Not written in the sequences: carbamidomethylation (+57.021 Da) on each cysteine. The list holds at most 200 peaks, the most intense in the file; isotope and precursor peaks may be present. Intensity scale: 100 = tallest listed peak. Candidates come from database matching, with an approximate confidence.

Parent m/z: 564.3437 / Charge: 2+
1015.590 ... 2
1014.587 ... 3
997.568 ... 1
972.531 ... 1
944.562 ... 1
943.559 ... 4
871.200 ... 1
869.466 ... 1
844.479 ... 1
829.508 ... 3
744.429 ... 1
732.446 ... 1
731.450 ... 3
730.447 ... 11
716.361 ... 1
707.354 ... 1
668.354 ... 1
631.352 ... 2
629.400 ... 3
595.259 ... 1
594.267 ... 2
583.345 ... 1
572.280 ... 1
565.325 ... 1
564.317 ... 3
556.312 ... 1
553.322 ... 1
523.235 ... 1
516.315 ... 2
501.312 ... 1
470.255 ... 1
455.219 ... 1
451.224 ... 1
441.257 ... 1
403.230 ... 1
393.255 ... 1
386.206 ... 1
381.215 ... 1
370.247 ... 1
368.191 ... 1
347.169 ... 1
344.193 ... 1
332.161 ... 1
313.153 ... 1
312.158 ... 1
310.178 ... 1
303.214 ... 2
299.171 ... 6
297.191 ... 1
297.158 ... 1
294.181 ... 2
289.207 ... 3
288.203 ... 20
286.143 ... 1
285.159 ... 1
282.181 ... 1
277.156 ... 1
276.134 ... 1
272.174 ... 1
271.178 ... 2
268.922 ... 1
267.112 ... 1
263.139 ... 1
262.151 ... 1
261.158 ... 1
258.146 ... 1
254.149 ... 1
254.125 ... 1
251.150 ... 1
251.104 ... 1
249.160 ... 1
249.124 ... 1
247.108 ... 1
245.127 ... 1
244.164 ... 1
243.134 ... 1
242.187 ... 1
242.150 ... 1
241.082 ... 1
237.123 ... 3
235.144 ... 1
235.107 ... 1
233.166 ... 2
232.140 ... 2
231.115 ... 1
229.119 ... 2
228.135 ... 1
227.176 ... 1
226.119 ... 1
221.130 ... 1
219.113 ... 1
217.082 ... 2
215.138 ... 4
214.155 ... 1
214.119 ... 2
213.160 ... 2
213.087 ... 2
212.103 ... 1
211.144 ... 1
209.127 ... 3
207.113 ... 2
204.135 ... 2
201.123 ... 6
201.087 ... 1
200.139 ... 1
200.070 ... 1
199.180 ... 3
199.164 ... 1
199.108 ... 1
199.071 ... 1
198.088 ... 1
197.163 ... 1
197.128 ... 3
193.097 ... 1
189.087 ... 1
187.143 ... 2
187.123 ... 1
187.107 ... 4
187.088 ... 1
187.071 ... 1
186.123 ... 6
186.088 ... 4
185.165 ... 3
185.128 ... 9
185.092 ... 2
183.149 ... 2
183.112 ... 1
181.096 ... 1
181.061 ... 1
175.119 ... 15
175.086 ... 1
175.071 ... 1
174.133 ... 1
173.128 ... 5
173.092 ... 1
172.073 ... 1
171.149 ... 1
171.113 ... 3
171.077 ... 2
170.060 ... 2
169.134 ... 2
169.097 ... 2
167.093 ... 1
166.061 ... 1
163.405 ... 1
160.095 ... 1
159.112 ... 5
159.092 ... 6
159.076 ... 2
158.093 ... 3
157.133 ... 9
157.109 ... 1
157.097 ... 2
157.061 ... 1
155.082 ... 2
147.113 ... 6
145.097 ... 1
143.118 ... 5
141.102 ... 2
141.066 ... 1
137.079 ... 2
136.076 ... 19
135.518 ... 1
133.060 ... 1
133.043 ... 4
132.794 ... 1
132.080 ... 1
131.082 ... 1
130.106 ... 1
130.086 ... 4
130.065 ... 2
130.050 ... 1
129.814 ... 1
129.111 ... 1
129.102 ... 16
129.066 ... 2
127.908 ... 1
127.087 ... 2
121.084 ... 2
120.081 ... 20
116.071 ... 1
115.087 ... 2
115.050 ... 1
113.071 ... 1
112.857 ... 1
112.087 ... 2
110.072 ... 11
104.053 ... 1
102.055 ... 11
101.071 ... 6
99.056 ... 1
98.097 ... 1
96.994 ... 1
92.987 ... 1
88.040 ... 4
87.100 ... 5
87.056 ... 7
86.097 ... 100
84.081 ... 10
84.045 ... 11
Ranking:
1. IANVTLIDLR (prob. 99%)
Chemical formula: C50H90N14O15
Precursor mass error: +1.6 ppm
Share of listed intensity explained: 48%
Protein: Lysine-specific demethylase 2A (KDM2A, Q9Y2K7)
Protein positions: 1118-1127
Order not fixed by the main ion series: none
Annotated peaks: y1+ +R = 175.119 | y2+ +L = 288.203 | y3+ +D = 403.230 | y4+ +I = 516.315 | y5+ +L = 629.400 | y6+ +T = 730.447 | y7+ +V = 829.508 | y8+ +N = 943.559 | y9+ +A = 1014.587 | b2+ +IA = 185.128 | b3+ +N = 299.171 | y1-H2O+ = 157.109 | y1-NH3+ = 158.093 | y3-NH3+ = 386.206 | y9-NH3+ = 997.568 | b4-NH3+ = 381.215 | a2+ = 157.133 | a3+ = 271.178 | internal-VT-CO = 173.128 | internal-VT-H2O = 183.112 | internal-AN = 186.088 | internal-NV-CO = 186.123 | internal-TL-CO = 187.143 | internal-TL-H2O = 197.128 | internal-LI-CO = 199.180 | internal-VT = 201.123 | internal-NV = 214.119 | internal-TL = 215.138 | internal-LI = 227.176 | internal-ID = 229.119 | immonium L/I = 86.097 | immonium N = 87.056 | immonium D = 88.040 | immonium R-NH3 = 112.087 | immonium L/I 13C = 87.100 | internal-VT-CO 13C = 174.133 | y2+ 13C = 289.207 | y6+ 13C = 731.450 | y8+ 13C = 944.562 | y9+ 13C = 1015.590

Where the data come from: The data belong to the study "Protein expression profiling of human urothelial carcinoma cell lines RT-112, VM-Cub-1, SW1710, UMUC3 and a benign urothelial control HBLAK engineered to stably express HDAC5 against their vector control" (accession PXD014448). The biological material was derived from Homo sapiens. Digestion enzyme: trypsin. The instrument in this experiment was Q Exactive; ions were fragmented by HCD.